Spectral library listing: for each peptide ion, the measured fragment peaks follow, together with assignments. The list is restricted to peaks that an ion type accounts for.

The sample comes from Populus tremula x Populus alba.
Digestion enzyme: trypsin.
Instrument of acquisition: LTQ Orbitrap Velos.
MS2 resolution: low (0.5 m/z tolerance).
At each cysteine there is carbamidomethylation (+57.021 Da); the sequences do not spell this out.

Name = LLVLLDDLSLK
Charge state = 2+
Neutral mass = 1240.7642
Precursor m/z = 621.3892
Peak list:
199.1=167 = a2
227.1=355 = b2
260.2=37 = y2
326.2=438 = b3
347.3=142 = y3
411.4=160 = a4
439.4=305 = b4
440.4=61 = b4 iso1
460.4=91 = y4
508.4=178 = y9^2
524.5=117 = a5
552.6=300 = b5
553.6=105 = b5 iso1
575.4=165 = y5
690.5=776 = y6
691.6=145 = y6 iso1
782.6=102 = b7
803.5=737 = y7
804.6=194 = y7 iso1
895.6=172 = b8
916.7=934 = y8
917.7=229 = y8 iso1
982.7=95 = b9
1015.7=999 = y9
1016.7=380 = y9 iso1
1077.8=115 = b10-H2O
Assignment confidence: secure

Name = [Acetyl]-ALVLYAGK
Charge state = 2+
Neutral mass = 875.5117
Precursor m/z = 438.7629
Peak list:
129.1=40 = y1-H2O
147.1=22 = y1
186.1=64 = y2-H2O
204.1=158 = y2
227.1=291 = b2
275.2=92 = y3
298.3=143 = a3
326.2=884 = b3
382.5=662 = y7^2
420.3=280 = y4-H2O
421.2=736 = y4-NH3 or b4-H2O
430.0=204 = p-H2O^2
551.4=999 = y5
552.4=195 = y5 iso1
602.2=93 = b5
632.4=29 = y6-H2O
650.5=337 = y6
651.5=107 = y6 iso1
673.6=90 = b6
730.6=29 = b7
763.5=32 = y7
Assignment confidence: secure